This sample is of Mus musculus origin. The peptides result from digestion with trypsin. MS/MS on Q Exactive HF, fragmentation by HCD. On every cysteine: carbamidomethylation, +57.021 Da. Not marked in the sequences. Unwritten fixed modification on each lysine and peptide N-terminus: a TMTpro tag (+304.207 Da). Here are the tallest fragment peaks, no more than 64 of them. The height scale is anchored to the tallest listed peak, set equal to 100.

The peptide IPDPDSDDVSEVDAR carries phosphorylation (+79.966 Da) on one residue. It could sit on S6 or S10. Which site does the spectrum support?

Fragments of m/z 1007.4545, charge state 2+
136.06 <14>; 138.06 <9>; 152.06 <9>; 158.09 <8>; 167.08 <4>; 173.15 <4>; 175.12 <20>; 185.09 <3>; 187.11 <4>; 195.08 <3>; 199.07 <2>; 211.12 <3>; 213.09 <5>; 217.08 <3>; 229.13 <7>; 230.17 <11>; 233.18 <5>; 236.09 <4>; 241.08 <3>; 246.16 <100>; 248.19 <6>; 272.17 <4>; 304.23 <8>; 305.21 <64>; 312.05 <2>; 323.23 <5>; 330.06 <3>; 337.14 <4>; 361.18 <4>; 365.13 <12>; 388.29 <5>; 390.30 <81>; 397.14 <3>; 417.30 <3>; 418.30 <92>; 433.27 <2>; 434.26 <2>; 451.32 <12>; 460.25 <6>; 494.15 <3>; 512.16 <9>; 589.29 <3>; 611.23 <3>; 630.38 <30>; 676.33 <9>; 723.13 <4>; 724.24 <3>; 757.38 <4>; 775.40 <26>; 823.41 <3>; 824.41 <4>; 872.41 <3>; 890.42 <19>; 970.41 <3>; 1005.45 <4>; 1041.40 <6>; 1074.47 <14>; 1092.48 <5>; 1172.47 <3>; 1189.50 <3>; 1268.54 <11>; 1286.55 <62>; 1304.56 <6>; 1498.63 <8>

S6 is the modified position, so the peptide reads IPDPDS[Phospho]DDVSEVDAR. Compatible with y6+ at 676.33, y7+ at 775.40 and y8+ at 890.42: S6. Not compatible: S10.

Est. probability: 99%
Peak labels: y1+ 175.12, y2+ 246.16, y3+ 361.18, y4+ 460.25, y5+ 589.29, y6+ 676.33, y7+ 775.40, y8+ 890.42, y9+ 1005.45, b1+ 418.30, b3+ 630.38, y1-NH3+ 158.09, y2-NH3+ 229.13, y7-H2O+ 757.38, y8-H2O+ 872.41, y10-H3PO4+ 1074.47, y11-H3PO4+ 1189.50, y12-H3PO4+ 1286.55, y14-H3PO4+ 1498.63, a1+ 390.30, internal-PD-CO 185.09, internal-VS 187.11, internal-SE-H2O 199.07, internal-PD 213.09, internal-SE 217.08, intact tag 305.21